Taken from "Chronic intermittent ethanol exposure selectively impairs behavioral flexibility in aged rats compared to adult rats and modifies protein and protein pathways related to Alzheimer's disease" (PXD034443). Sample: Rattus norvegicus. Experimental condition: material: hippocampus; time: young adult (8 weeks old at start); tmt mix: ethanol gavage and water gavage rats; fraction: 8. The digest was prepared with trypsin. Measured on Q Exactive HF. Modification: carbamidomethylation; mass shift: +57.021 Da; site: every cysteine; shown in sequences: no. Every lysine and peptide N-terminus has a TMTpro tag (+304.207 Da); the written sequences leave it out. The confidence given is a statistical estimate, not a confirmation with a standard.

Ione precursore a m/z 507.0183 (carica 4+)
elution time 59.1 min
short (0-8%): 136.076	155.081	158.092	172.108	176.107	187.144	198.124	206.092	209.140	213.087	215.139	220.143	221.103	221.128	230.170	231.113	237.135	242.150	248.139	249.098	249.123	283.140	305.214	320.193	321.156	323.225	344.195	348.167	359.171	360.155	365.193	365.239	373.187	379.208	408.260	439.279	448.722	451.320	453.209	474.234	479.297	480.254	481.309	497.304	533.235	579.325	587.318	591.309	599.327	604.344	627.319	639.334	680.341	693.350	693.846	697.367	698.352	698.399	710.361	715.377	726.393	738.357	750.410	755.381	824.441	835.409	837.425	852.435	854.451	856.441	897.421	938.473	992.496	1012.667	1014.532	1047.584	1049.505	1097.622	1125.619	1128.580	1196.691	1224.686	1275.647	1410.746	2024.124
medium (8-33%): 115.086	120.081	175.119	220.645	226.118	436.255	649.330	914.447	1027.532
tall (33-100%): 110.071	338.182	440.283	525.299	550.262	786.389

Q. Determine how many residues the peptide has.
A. Residue count: 14.

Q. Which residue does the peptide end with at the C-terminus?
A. The residue is arginine (R).

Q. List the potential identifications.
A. {"YGPQFTLQHVPDYR": "99%"}

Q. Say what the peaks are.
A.
110.07,H immonium
120.08,F immonium
136.08,Y immonium
155.08,GP internal
158.09,y1-17
175.12,y1
187.14,TL-28 internal
198.12,PQ-28 internal
209.14,HV-28 internal
213.09,PD internal
215.14,TL internal
221.13,FT-28 internal
226.12,PQ internal
231.11,FT-18 internal
237.14,HV internal
242.15,LQ internal
249.12,FT internal
283.14,GPQ internal
305.21,tag ion
321.16,y2-17
338.18,y2
365.19,QHV internal
373.19,PQF internal
379.21,LQH internal
440.28,a1
448.72,y7-18^2
453.21,y3
474.23,PQFT internal
480.25,TLQH internal
497.30,a2
525.30,b2
533.24,y4-17
550.26,y4
587.32,PQFTL internal
604.34,b3-18
649.33,y5
693.35,y11-18^2
693.85,y11-17^2
715.38,PQFTLQ internal
750.41,b4
786.39,y6
897.42,y7-17
914.45,y7
1027.53,y8
1128.58,y9
1275.65,y10

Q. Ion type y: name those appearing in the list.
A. y1, y2, y3, y4, y5, y6, y7, y8, y9 and y10.

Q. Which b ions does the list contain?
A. b2 and b4.

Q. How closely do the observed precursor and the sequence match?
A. Calculation gives m/z 507.0183, hence an error of 0.0 ppm.